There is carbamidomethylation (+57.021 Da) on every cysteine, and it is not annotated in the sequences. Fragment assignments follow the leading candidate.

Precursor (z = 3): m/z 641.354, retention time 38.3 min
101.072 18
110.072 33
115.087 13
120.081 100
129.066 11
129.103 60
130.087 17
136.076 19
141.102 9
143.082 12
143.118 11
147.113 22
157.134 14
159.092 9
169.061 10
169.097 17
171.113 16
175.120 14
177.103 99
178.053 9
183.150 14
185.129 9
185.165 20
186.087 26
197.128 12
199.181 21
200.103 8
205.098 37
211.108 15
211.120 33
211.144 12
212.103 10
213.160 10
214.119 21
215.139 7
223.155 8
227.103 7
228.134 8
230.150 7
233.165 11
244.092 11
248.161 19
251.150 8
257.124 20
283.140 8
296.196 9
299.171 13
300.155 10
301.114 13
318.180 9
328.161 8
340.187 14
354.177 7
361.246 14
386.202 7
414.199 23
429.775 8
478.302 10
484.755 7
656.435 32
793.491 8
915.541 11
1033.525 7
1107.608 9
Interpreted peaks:
- 101.072: imm. Q
- 110.072: imm. H
- 120.081: imm. F
- 129.103: y1-H2O
- 130.087: y1-NH3
- 147.113: y1
- 177.103: a2
- 205.098: b2
- 214.119: int AAA
- 230.150: y2-H2O
- 248.161: y2
- 257.124: int GQA
- 296.196: int PVV
- 299.171: int LGQ
- 318.180: b3
- 328.161: int GQAA
- 361.246: y3
- 414.199: int VNAE
- 656.435: y6
- 793.491: y7
- 1107.608: y10
Leading candidate: GFLGQAAAVNAEHPVVLTK (confidence 90%)
Monoisotopic mass: 1921.0421 Da
Matched intensity: 53%
Cleavages seen: 8 of 18

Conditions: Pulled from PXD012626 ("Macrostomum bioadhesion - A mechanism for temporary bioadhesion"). The sample analysed here came from Macrostomum lignano. The sample: strain: DV1. Digestion enzyme: trypsin. Note that the data were acquired on Q Exactive with HCD fragmentation.